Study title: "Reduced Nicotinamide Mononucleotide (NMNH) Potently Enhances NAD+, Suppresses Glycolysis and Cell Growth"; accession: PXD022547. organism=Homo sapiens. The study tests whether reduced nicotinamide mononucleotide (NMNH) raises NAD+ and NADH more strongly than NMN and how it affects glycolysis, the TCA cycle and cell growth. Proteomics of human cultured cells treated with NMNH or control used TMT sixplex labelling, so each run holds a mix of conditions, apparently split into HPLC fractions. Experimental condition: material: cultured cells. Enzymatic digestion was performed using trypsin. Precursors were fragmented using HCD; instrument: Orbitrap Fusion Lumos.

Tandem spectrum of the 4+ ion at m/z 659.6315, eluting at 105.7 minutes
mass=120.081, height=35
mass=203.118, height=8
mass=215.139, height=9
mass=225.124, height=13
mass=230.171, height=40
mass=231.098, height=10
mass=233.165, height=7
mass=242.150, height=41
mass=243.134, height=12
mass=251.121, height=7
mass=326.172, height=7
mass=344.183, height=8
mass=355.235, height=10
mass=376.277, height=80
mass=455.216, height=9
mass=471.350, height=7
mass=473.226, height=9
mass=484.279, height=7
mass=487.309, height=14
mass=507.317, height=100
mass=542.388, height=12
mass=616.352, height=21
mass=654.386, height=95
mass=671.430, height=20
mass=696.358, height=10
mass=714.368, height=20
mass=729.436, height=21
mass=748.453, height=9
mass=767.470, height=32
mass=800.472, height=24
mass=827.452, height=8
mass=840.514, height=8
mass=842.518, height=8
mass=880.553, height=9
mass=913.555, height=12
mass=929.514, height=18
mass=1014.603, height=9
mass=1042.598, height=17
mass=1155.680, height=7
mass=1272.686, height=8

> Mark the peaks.
y1 +K[+229.1629]: 376.277
y2 +M: 507.317
y3 +F: 654.386
y4 +L: 767.470
y5 +L: 880.553
y8²⁺ +K[+229.1629]EE: 748.453
y10²⁺ +AL: 840.514
b2 +LQ: 242.150
b3 +L: 355.235
b4 +E: 484.279
b6 +TE: 714.368
b7 +I: 827.452
b2-NH3: 225.124
b6-H2O: 696.358
internal LE-CO: 215.139
internal ET: 231.098
internal LE: 243.134
internal LET-H2O: 326.172
internal LET: 344.183
internal LK[+229.1629]: 471.350
internal LETE: 473.226
internal K[+229.1629]E: 487.309
internal ALK[+229.1629]: 542.388
internal K[+229.1629]EE: 616.352
internal EALK[+229.1629]: 671.430
internal LK[+229.1629]EE: 729.436
imm(F): 120.081
cleaved tag: 230.171

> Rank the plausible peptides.
LQLETEIEALK[+229.1629]EELLFMK[+229.1629]
Posterior probability: 0.99
Alternatives: none found